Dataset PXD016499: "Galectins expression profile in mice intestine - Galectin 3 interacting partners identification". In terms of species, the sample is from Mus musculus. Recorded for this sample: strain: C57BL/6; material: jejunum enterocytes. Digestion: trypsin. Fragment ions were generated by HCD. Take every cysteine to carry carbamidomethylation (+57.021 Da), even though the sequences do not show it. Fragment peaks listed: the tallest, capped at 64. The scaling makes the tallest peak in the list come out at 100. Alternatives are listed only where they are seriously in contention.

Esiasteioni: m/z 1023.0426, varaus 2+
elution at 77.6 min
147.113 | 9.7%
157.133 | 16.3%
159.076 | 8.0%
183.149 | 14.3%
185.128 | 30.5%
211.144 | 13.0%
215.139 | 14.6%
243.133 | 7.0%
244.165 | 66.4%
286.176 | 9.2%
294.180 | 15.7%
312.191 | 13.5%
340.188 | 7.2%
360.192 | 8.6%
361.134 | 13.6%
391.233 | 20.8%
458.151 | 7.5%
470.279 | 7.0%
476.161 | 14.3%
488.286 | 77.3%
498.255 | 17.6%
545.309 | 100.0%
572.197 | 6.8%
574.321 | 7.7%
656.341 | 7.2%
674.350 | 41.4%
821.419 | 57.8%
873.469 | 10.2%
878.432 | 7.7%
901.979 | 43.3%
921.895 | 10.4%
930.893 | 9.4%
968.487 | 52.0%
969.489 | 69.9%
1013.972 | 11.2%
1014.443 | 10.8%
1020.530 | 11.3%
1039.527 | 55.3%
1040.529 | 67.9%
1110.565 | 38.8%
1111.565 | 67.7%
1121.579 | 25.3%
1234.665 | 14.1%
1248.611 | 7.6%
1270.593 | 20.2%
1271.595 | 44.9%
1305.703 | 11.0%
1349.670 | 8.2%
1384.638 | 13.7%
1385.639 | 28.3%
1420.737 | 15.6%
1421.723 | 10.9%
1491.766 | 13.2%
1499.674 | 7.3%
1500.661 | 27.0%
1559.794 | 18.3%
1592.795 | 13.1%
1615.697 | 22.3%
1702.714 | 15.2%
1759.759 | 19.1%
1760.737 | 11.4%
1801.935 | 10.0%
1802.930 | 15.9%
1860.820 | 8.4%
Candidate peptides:
- ELPLTADALTFAEVSKDPK: confident, 99%
Formula: C92H149N21O31; Precursor mass error: -1.1 ppm; Bond coverage: 13 of 18; Source protein: Plakophilin-3 (Pkp3, Q9QY23); Location: 579-597; Measured neutral mass: 2044.071 Da
Peak identities: 147.113 y1 | 215.139 a2 | 243.133 b2 | 244.165 y2 | 312.191 a3 | 340.188 b3 | 498.255 internal-PLTAD | 574.321 y5 | 873.469 y8 | 901.979 y17++ | 1020.530 y9 | 1121.579 y10 | 1234.665 y11 | 1305.703 y12 | 1420.737 y13 | 1491.766 y14 | 1592.795 y15 | 1801.935 b17 | 1802.930 y17
Probably co-isolated: LATGSDDNCAAFFEGPPFK, charge 2, m/z 1022.46; its peaks: 185.128 b2 | 286.176 b3 | 294.180 y2 | 391.233 y3 | 488.286 y4 | 545.309 y5 | 674.350 y6 | 821.419 y7 | 968.487 y8 | 1039.527 y9 | 1110.565 y10 | 1270.593 y11 | 1384.638 y12